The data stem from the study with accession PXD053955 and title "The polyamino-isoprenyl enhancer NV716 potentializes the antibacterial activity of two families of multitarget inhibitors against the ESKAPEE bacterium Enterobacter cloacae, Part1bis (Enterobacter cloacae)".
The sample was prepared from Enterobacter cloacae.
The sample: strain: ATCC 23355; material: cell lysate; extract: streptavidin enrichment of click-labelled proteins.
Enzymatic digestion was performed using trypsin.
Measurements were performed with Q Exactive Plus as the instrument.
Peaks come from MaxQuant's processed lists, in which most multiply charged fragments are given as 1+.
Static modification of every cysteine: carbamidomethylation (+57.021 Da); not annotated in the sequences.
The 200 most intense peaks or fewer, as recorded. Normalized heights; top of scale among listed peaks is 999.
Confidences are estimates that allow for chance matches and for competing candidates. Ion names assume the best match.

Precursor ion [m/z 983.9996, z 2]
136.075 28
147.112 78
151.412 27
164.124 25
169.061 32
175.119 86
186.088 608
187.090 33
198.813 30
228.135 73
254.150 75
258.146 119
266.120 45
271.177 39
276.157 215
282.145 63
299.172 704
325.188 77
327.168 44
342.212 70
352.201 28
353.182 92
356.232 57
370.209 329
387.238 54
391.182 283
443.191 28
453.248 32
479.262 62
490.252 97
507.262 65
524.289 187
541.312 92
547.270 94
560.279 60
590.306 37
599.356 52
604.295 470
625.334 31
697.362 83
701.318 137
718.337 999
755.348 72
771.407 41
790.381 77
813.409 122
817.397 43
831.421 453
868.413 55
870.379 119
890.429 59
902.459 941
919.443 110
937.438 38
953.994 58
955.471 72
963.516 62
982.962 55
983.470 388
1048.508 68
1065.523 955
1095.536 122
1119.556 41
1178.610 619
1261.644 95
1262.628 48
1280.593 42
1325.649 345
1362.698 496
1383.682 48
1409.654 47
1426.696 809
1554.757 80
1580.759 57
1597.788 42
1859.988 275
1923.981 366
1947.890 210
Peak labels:
| m/z | ion |
|---|---|
| 136.08 | imm. Y |
| 147.11 | y1 |
| 169.06 | b2-NH3 |
| 186.09 | b2 |
| 187.09 | b2 isotope |
| 228.14 | int. NL |
| 258.15 | y2-H2O |
| 271.18 | a3 |
| 276.16 | y2 |
| 282.15 | b3-NH3 |
| 299.17 | b3 |
| 342.21 | a4 |
| 352.20 | b4-H2O |
| 353.18 | b4-NH3 |
| 356.23 | int. LAK[+43.0058] |
| 370.21 | b4 |
| 391.18 | y3 |
| 490.25 | y4 |
| 524.29 | b5-NH3 |
| 541.31 | b5 |
| 547.27 | y5 |
| 560.28 | b10-NH3++ |
| 604.30 | y6 |
| 625.33 | b11++ |
| 701.32 | y7-NH3 |
| 718.34 | y7 |
| 813.41 | y8-H2O |
| 831.42 | y8 |
| 1048.51 | b9-NH3 |
| 1119.56 | b10-NH3 |
| 1178.61 | y11 |
| 1261.64 | y12-CH4SO |
| 1325.65 | y12 |
| 1362.70 | y13-CH4SO |
| 1409.65 | y13-NH3 |
| 1426.70 | y13 |
| 1580.76 | y14-NH3 |
| 1597.79 | y14 |
Interpretation: ANLAK[+43.0058]TM[+15.9949]LYAINGGVDEK, probability 0.90
Modifications: carbamylation on K5 and oxidation on M7 | Calculated mass: 1965.9830 Da | Explained intensity: 61% | Cleavages seen: 14 of 17 | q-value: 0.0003 | Order not fixed by the main ion series: A1-N2, L8-A10